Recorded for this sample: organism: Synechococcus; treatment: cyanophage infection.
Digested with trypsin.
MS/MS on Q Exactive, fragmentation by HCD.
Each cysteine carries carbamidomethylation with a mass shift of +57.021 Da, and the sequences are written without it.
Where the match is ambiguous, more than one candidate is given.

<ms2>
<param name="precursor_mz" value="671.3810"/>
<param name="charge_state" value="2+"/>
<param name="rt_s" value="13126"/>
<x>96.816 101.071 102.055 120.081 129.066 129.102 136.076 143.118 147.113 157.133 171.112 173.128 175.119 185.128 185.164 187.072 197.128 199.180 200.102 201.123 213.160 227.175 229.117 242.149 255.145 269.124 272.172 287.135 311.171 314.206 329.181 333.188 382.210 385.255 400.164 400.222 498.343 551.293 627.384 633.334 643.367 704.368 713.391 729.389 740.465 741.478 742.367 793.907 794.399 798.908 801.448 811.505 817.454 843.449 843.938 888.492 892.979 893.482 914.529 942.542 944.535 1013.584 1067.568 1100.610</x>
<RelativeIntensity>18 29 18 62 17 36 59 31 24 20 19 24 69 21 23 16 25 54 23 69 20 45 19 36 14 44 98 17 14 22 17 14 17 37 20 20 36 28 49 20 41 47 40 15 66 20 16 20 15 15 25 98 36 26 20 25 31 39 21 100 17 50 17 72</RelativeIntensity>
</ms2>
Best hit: GALSAMALELLPR
Confidence in the match: confident, 99%
Elemental formula: C59H104N16O17S
Theoretical neutral mass: 1340.7486 Da
Intensity explained: 40%
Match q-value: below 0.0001
Observed mass: 1340.747 Da
Fragment assignments: 101.071 = a2; 102.055 = imm(E); 129.066 = b2; 175.119 = y1; 242.149 = b3; 255.145 = y2-17; 272.172 = y2; 311.171 = b4-18; 329.181 = b4; 382.210 = b5-18; 385.255 = y3; 400.222 = b5; 498.343 = y4; 627.384 = y5; 740.465 = y6; 811.505 = y7; 942.542 = y8; 1013.584 = y9; 1100.610 = y10